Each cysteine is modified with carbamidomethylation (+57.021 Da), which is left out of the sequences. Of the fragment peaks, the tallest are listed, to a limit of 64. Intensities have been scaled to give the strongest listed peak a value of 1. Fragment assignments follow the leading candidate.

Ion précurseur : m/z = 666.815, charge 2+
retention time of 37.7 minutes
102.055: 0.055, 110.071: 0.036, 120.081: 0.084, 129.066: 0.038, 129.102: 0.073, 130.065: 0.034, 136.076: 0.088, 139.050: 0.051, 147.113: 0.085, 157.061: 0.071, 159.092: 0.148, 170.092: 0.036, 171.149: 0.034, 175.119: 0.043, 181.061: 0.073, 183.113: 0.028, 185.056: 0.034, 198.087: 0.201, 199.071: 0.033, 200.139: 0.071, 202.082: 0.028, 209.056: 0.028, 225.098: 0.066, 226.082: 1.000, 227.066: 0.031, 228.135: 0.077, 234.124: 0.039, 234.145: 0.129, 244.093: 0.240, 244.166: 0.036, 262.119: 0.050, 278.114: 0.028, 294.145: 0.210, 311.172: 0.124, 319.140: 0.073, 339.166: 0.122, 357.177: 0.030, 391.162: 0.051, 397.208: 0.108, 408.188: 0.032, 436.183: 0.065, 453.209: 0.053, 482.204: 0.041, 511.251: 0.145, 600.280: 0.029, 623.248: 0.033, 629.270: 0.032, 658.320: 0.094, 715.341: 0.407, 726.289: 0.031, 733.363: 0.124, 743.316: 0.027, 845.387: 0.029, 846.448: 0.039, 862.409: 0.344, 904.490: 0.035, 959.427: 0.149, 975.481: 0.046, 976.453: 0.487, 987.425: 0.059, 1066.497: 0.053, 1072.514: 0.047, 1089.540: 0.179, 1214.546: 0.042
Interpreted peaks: [(147.11, "y1 +K"), (234.15, "y2 +S"), (397.21, "y3 +Y"), (511.25, "y4 +N"), (658.32, "y5 +F"), (715.34, "y6 +G"), (862.41, "y7 +F"), (976.45, "y8 +N"), (1089.54, "y9 +I"), (244.09, "b2 +[+42.0106]-SN"), (357.18, "b3 +I"), (129.10, "y1-H2O"), (845.39, "y7-NH3"), (959.43, "y8-NH3"), (1072.51, "y9-NH3"), (226.08, "b2-H2O"), (227.07, "b2-NH3"), (339.17, "b3-H2O"), (453.21, "b4-H2O"), (600.28, "b5-H2O"), (102.06, "a1"), (200.14, "internal NI-CO"), (228.14, "internal NI"), (234.12, "internal NF-CO"), (262.12, "internal NF"), (278.11, "internal NY"), (319.14, "internal NFG"), (482.20, "internal GFNY"), (120.08, "Imm-F"), (136.08, "Imm-Y")]
Candidates, best first:
1) [+42.0106]-SNINFGFNYSK 80%
2) another sequence or form 20%
Observed mass: 1331.615 Da

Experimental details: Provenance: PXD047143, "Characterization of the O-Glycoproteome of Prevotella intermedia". The biological source of the sample is Prevotella intermedia ATCC 25611 = DSM 20706. The sample: strain: ATCC 25611. The protease used was trypsin. These spectra were measured on Orbitrap Fusion Lumos.